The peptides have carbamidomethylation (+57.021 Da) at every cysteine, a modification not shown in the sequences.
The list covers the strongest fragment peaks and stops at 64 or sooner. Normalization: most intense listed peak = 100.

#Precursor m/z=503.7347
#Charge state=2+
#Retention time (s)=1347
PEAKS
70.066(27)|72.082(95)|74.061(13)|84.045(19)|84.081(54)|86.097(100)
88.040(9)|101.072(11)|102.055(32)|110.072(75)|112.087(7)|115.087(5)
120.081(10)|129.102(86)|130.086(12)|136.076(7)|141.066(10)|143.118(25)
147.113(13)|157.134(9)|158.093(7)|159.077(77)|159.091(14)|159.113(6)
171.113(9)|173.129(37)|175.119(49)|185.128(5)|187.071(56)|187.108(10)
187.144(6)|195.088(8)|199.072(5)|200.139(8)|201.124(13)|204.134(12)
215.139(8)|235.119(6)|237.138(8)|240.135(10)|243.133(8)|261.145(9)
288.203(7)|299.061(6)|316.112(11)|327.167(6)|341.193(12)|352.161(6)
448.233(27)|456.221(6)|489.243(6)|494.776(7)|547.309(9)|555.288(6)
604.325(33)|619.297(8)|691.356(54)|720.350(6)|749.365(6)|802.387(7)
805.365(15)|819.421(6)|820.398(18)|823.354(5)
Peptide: DAESGVCLR
Confidence: 0.99
PTMs: only the fixed ones
Formula: C39H67N13O16S
Calculated monoisotopic mass: 1005.4549 Da
Mass error: -0.1 ppm
Species: Myxococcus xanthus
Precursor neutral mass: 1005.455 Da
Identified fragments: imm L/I at 86.097 | imm V at 72.082 | a(2) at 159.077 | b(2) at 187.071 | y(6) at 691.356 | y(1) at 175.119 | y(5) at 604.325 | imm E at 102.055 | y(3) at 448.233 | imm E-H2O at 84.045 | y(7) at 820.398 | b(3) at 316.112 | a(1) at 88.040 | imm R-NH3 at 112.087 | y(7)-H2O at 802.387 | y(1)-NH3 at 158.093 | y(2) at 288.203

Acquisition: Organism: Myxococcus xanthus DK 1622. Conditions of this sample: strain: DK1622 derivative. Digestion of the proteins employed trypsin. Data acquired on Q Exactive.